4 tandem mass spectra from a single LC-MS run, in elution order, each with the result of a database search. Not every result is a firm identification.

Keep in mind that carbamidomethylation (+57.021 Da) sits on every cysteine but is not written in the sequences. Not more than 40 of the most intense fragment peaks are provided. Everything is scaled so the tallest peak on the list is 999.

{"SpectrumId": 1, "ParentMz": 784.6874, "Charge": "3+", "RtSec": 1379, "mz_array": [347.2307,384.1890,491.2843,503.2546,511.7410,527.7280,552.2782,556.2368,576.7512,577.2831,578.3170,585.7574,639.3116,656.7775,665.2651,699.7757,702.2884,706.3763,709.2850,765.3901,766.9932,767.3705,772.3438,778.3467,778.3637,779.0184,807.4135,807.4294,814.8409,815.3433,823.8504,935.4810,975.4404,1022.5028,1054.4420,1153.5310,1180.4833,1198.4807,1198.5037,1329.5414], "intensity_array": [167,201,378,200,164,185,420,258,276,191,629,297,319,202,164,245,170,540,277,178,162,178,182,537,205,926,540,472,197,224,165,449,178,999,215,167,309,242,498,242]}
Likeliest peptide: APNTPASGAN[Deamidated]GDGSMSQTQSGSTVK via the M+1 peak 90%
Taxon: Achromobacter lyticus
Interpreted peaks:
347.2307: y3
384.1890: b4
491.2843: y5
552.2782: b6
577.2831: y11^2+
578.3170: y6
639.3116: b7
706.3763: y7
767.3705: b9
778.3467: prec-18^3+
807.4135: y8
935.4810: y9
975.4404: y21-18^2+
1022.5028: y10
1054.4420: b12
1180.4833: b14-18
1198.5037: b14
1329.5414: b15

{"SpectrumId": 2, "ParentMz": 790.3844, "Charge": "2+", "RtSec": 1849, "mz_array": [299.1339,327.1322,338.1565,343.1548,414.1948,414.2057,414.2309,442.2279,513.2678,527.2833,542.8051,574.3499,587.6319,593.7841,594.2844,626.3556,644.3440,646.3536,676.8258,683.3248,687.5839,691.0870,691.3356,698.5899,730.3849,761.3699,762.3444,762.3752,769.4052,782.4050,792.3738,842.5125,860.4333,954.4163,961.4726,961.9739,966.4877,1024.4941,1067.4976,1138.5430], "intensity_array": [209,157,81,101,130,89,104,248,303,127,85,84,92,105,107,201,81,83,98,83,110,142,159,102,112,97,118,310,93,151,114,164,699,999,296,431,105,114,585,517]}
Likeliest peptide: VDQVAIGSCTN[Deamidated]SSLK 70%
Interpreted peaks:
343.1548: b3
414.1948: int. DQVA
414.2309: a4
442.2279: b4
513.2678: b5
626.3556: b6
683.3248: y13^2+
954.4163: y9
1067.4976: y10
1138.5430: y11

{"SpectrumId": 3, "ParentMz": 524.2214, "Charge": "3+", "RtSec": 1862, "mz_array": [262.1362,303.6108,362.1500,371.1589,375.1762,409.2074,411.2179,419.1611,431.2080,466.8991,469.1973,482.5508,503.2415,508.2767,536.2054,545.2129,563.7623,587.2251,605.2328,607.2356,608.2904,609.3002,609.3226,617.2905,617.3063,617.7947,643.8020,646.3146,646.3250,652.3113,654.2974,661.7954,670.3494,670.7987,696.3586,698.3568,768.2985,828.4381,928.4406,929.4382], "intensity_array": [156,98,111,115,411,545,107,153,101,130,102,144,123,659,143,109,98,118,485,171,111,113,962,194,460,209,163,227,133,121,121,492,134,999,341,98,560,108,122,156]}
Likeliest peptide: DDPH[Oxidation]ACYSTVFDK 35%; DDP[Oxidation]HACYSTVFDK 30%
Positional isomers that this scan does not fully resolve.
Interpreted peaks, assuming the first:
262.1362: y2
409.2074: y3
508.2767: y4
609.3226: y5
661.7954: y11-18^2+
670.7987: y11^2+
696.3586: y6

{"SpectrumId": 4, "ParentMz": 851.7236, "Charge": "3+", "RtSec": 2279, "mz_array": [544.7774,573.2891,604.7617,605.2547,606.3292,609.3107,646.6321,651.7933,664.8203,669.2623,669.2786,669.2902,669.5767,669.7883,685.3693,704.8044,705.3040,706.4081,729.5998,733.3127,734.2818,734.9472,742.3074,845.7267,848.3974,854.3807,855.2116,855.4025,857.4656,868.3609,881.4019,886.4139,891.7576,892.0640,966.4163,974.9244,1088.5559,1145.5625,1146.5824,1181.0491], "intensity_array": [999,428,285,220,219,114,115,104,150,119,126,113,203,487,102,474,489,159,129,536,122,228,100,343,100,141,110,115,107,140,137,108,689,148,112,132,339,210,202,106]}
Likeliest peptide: SIEMHHE[Methyl]AMQEAGPGDNVGFNIR 20%; SIE[Methyl]MHHEAMQEAGPGDNVGFNIR 15%
Positional isomers that this scan does not fully resolve.
Interpreted peaks, assuming the first:
544.7774: y10^2+
573.2891: y11^2+
604.7617: b10^2+
606.3292: y5
664.8203: y13-17^2+
669.2786: b11^2+
704.8044: b12^2+
705.3040: b12^2+ isotope
733.3127: b13^2+
845.7267: prec-18^3+
1088.5559: y10
1145.5625: y11

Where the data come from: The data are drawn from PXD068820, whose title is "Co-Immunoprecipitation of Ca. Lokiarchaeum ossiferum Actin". The sample under study is from Candidatus Lokiarchaeum ossiferum. The study asks which proteins interact with the archaeal actin homologue (Lokiactin) in the Asgard archaeon Candidatus Lokiarchaeum ossiferum, as part of work on actin-dependent protrusion dynamics and crawling motility. Formaldehyde-crosslinked enrichment cultures were lysed, and Lokiactin complexes were immunoprecipitated with an anti-Lokiactin antibody, with IgG beads as the negative control, in replicate pull-downs. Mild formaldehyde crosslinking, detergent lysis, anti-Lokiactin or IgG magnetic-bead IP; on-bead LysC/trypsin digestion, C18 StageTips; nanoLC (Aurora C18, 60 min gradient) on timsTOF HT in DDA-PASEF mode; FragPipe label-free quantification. Conditions of this sample: material: formaldehyde-crosslinked cell lysate; treatment: IgG beads (control); extract: immunoprecipitation, on-bead digest. The proteins underwent trypsin digestion. MS used: timsTOF HT.